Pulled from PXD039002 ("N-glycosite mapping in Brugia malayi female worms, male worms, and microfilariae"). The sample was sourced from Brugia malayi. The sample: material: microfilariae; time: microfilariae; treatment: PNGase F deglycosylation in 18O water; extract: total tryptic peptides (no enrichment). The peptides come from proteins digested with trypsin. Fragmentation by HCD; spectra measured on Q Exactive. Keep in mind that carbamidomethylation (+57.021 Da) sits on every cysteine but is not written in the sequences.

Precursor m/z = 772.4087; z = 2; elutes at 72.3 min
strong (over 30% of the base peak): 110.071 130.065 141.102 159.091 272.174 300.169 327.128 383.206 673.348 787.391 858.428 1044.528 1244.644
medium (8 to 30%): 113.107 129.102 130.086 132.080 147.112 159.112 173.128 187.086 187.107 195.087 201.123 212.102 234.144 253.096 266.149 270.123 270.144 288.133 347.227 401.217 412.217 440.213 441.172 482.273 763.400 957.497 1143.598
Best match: IWTVSVANPNDISK
ID confidence: 99%
PTMs: none | Calculated monoisotopic mass: 1542.8042 Da | Residues the ladder does not order: I1-W2, P9-D11
Matched peaks: 147.11 y1, 234.14 y2, 347.23 y3, 673.35 y6, 787.39 y7, 858.43 y8, 957.50 y9, 1044.53 y10, 1143.60 y11, 1244.64 y12, 300.17 b2, 401.22 b3, 129.10 y1-H2O, 130.09 y1-NH3, 383.21 b3-H2O, 482.27 b4-H2O, 272.17 a2, 763.40 prec-H2O++, 159.11 VS-CO internal, 173.13 TV-CO internal, 187.11 VS internal, 201.12 TV internal, 212.10 NP internal, 270.12 WT-H2O internal, 288.13 WT internal, 327.13 PND internal, 440.21 PNDI internal, 441.17 NPND internal, 159.09 imm. W